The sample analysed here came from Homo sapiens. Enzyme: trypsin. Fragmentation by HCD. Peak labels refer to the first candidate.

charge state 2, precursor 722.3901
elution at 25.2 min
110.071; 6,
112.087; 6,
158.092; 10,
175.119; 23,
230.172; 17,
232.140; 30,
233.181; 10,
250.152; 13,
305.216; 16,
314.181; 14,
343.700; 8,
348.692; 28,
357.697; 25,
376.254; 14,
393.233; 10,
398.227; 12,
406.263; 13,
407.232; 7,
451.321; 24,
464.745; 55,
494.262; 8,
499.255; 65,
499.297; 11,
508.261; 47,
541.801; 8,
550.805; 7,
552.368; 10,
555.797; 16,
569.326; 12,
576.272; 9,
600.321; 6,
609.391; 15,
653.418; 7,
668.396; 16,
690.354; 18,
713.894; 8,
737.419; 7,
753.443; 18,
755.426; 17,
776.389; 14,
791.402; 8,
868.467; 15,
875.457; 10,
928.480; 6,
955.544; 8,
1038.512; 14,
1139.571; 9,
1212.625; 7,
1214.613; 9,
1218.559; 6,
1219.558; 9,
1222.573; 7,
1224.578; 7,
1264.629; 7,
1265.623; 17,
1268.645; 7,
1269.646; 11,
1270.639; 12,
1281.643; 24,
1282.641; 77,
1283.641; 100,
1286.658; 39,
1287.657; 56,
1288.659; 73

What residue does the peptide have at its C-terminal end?
R, arginine.

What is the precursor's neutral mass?
1442.766 Da, from (m/z − 1.00728) × 2.

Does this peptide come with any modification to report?
Yes. Modification(s): a TMTpro tag on the N-terminus.

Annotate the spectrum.
* 175.119 = y1 +R
* 232.140 = y2 +G
* 576.272 = y5 +SQE
* 776.389 = y7 +SL
* 875.457 = y8 +V
* 1038.512 = y9 +Y
* 406.263 = b1 +(+304.21)-T
* 569.326 = b2 +Y
* 668.396 = b3 +V
* 755.426 = b4 +S
* 955.544 = b6 +LS
* 1212.625 = b8 +QE
* 1269.646 = b9 +G
* 158.092 = y1-NH3
* 737.419 = b4-H2O
* 112.087 = R-NH3 immonium
* 305.216 = whole tag
* 1270.639 = b9 13C

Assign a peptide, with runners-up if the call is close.
(+304.21)-TYVSLSQEGR (very strong)